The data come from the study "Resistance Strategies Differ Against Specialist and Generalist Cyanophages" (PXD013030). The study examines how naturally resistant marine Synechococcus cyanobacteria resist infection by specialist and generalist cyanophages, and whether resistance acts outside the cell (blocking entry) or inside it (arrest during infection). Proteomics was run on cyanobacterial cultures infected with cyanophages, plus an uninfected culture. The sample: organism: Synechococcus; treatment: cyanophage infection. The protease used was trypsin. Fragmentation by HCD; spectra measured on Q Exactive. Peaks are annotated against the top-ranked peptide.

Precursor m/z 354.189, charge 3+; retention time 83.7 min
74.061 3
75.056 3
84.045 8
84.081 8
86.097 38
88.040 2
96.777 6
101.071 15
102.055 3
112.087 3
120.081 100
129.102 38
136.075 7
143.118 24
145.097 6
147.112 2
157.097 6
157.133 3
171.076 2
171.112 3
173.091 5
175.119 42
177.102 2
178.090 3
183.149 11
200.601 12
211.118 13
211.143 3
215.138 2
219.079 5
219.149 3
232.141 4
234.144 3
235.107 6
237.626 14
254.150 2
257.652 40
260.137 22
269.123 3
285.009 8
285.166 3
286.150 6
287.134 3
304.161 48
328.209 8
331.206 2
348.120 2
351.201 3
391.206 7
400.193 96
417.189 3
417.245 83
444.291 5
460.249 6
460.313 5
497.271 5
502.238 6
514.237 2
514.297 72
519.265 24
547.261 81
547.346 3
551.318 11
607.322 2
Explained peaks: 175.12: y1, 304.16: y2, 417.25: y3, 514.30: y4, 257.65: y4++, 285.17: b2, 400.19: b3, 200.60: b3++, 547.26: b4, 286.15: y2-H2O, 287.13: y2-NH3, 497.27: y4-NH3, 101.07: a1, 519.27: a4, 183.15: int(PL-CO), 211.14: int(PL), 84.05: imm(E-H2O), 86.10: imm(L/I), 88.04: imm(D), 102.06: imm(E), 112.09: imm(R-NH3), 120.08: imm(F)
Likeliest peptide: [Carbamidomethyl]-ARDFPLER
Estimated confidence: medium
Observed mass: 1059.545 Da